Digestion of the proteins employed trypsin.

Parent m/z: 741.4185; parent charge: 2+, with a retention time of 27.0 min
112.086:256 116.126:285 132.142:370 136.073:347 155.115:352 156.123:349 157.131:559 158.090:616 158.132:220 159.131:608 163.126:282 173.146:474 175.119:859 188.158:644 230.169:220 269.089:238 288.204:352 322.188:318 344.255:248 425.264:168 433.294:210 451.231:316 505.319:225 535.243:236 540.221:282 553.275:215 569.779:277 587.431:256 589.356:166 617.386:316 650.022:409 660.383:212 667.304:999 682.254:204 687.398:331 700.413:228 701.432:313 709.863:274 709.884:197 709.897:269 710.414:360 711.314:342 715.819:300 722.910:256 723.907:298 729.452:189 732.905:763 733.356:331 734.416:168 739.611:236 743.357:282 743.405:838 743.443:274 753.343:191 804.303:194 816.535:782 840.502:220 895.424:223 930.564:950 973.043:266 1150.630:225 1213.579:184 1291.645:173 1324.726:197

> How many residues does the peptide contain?
Number of residues: 8.

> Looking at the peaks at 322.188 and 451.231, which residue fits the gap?
Observed 129.043, residue mass 129.043, matched to glutamate (E).

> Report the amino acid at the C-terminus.
It is arginine (R).

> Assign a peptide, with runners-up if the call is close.
(+229.16)-K(+229.16)LDDTEFR [confident]

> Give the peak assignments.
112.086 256 Imm-R-NH3
116.126 285 n/a
132.142 370 n/a
136.073 347 n/a
155.115 352 n/a
156.123 349 n/a
157.131 559 n/a
158.090 616 y1-NH3
158.132 220 n/a
159.131 608 n/a
163.126 282 n/a
173.146 474 n/a
175.119 859 y1
188.158 644 n/a
230.169 220 tag ion
269.089 238 n/a
288.204 352 n/a
322.188 318 y2
344.255 248 n/a
425.264 168 n/a
433.294 210 n/a
451.231 316 y3
505.319 225 n/a
535.243 236 y4-NH3
540.221 282 n/a
553.275 215 n/a
569.779 277 n/a
587.431 256 b1
589.356 166 n/a
617.386 316 n/a
650.022 409 n/a
660.383 212 n/a
667.304 999 y5
682.254 204 n/a
687.398 331 n/a
700.413 228 n/a
701.432 313 n/a
709.863 274 n/a
709.884 197 n/a
709.897 269 n/a
710.414 360 n/a
711.314 342 n/a
715.819 300 n/a
722.910 256 n/a
723.907 298 n/a
729.452 189 n/a
732.905 763 precursor-NH3++
733.356 331 n/a
734.416 168 n/a
739.611 236 n/a
743.357 282 n/a
743.405 838 n/a
743.443 274 n/a
753.343 191 n/a
804.303 194 n/a
816.535 782 n/a
840.502 220 n/a
895.424 223 y7
930.564 950 b4
973.043 266 n/a
1150.630 225 n/a
1213.579 184 n/a
1291.645 173 n/a
1324.726 197 n/a